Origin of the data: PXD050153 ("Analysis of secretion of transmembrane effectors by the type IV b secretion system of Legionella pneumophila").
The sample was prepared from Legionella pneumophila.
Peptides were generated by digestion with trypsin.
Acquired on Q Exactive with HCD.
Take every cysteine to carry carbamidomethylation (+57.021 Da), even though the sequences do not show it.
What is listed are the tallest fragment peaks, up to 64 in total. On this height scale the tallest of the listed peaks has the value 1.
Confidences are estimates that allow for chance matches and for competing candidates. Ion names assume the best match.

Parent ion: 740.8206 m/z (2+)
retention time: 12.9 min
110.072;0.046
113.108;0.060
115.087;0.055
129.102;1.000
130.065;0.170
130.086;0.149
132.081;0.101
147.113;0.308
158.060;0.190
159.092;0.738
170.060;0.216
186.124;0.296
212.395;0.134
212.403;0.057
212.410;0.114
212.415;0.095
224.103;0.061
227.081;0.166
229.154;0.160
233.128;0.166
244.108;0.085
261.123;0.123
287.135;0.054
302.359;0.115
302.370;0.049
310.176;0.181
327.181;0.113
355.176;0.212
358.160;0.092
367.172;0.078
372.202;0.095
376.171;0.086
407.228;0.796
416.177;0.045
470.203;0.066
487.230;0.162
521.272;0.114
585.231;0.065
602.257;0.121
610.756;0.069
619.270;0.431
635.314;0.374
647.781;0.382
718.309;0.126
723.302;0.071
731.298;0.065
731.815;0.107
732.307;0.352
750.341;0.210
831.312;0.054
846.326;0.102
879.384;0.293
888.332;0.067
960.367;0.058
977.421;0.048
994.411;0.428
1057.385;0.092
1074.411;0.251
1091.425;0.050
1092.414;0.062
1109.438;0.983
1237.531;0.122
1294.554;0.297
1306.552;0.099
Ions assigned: y1 (147.113); y2 (310.176); y3 (407.228); y4 (521.272); y5 (635.314); y6 (750.341); y7 (879.384); y8 (994.411); y9 (1109.438); y10 (1237.531); y10²⁺ (619.270); y11 (1294.554); y11²⁺ (647.781); b2 (244.108); b3 (372.202); b4 (487.230); b5 (602.257); b6 (731.298); b7 (846.326); b8 (960.367); b9 (1074.411); y1-H2O (129.102); y1-NH3 (130.086); y9-H2O (1091.425); y9-NH3 (1092.414); y10-NH3²⁺ (610.756); b3-NH3 (355.176); b4-NH3 (470.203); b5-NH3 (585.231); b9-NH3 (1057.385); parent-H2O²⁺ (731.815); parent-NH3²⁺ (732.307); int. GK (186.124); int. PY-CO (233.128); int. PY (261.123); int. GKDD (416.177); Imm-W (159.092)
Peptide matches:
* WGKDDEDNNPYK [99%]
Modified residues: none
Chemical formula: C64H89N17O24
Calculated mass: 1479.6266 Da
Precursor mass error: +0.0 ppm
Share of listed intensity explained: 78%
Bonds covered: 11 of 11
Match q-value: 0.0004
Protein match: Outer membrane protein assembly factor BamD (comL, A0A128QRY2)
Taxon: Legionella pneumophila
Observed mass: 1479.627 Da
Order not shown by the fragments: none